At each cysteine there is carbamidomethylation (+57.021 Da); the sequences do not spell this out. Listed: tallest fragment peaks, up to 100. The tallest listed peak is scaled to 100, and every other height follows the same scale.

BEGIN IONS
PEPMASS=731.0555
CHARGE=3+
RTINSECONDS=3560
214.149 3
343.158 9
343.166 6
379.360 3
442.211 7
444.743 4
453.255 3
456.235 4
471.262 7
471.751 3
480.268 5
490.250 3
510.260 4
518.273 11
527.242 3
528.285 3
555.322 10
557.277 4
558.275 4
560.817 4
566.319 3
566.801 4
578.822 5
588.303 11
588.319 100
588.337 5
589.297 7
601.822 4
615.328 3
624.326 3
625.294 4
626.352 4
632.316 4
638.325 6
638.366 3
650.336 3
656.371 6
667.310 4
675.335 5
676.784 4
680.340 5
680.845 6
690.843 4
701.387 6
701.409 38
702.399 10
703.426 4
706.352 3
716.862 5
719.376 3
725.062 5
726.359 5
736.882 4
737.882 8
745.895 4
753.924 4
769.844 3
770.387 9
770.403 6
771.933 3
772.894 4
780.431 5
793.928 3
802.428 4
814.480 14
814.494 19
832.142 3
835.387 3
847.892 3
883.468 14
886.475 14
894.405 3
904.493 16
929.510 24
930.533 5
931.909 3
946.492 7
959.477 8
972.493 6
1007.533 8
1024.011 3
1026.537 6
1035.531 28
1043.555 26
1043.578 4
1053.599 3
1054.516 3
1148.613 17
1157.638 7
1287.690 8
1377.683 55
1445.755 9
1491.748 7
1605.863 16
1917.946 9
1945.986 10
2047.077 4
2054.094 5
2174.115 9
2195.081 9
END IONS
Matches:
1. KQGLQTFTMINDLIPNMVK: very high, 99%
Modified residues: none | Elemental formula: C97H163N25O28S2 | Calculated mass: 2190.1541 Da | Precursor error: -4.3 ppm | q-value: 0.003 | Measured neutral mass: 2190.145 Da
Peaks accounted for: {"442.21": "internal-PNMV", "518.27": "b9++", "555.32": "b5", "578.82": "y10++", "588.32": "y5", "638.37": "b6-H2O", "656.37": "b6", "680.34": "b12-H2O++", "680.85": "b12-H2O++ isotope", "701.41": "y6", "725.06": "precursor-H2O+++", "736.88": "b13-H2O++", "745.90": "b13++", "793.93": "b14-NH3++", "802.43": "b14++", "814.48": "y7", "886.48": "b8-H2O", "904.49": "b8", "929.51": "y8", "1007.53": "a9", "1026.54": "y9-NH3", "1035.53": "b9", "1043.56": "y9", "1148.61": "b10", "1287.69": "y11", "1377.68": "b12", "1945.99": "b17"}

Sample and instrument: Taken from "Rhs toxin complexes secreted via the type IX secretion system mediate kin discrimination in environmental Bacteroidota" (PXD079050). The sample derives from Chryseobacterium nematophagum. Sample conditions: material: culture supernatant (secreted proteins); genotype: wild type; time: overnight culture; extract: TCA precipitation. Digestion of the proteins employed trypsin. Mass spectrometer: timsTOF HT.